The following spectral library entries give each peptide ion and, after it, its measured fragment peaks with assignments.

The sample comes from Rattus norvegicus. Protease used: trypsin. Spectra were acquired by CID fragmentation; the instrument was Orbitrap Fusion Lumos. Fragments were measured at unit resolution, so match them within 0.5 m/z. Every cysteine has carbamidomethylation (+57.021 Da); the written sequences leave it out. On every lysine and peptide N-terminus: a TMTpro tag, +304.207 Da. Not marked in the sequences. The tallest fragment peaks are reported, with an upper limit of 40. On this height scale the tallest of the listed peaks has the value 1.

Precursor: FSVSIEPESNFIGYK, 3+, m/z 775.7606
[404.31,0.095]
[450.45,0.027]
[451.34,0.429] [y(1)]
[452.29,0.065]
[564.42,0.291]
[565.47,0.056]
[575.25,0.092]
[576.25,0.022]
[614.41,0.123] [y(2)]
[615.41,0.024] [y(2) 13C]
[638.43,0.048] [b(3)]
[648.46,0.028]
[670.53,0.025]
[671.44,0.340] [y(3)]
[672.42,0.077] [y(3) 13C]
[677.47,0.028]
[680.00,0.103] [y(9)++]
[688.57,0.040]
[757.67,0.041]
[762.59,0.034] [b(11)-H2O++]
[764.11,0.038]
[784.50,0.110] [y(4)]
[785.46,0.035] [y(4) 13C]
[791.58,0.027]
[811.50,0.028]
[819.55,0.042]
[828.19,0.297] [b(12)++]
[838.51,0.084] [b(5)]
[839.53,0.029] [b(5) 13C]
[856.43,0.080] [b(13)++]
[857.05,0.084]
[872.63,0.023]
[881.68,1.000]
[929.24,0.044]
[929.97,0.025]
[938.21,0.359] [b(14)++]
[942.48,0.048]
[967.54,0.285] [b(6)]
[968.50,0.089] [b(6) 13C]
[1471.59,0.022]
Confidence: confident, 99%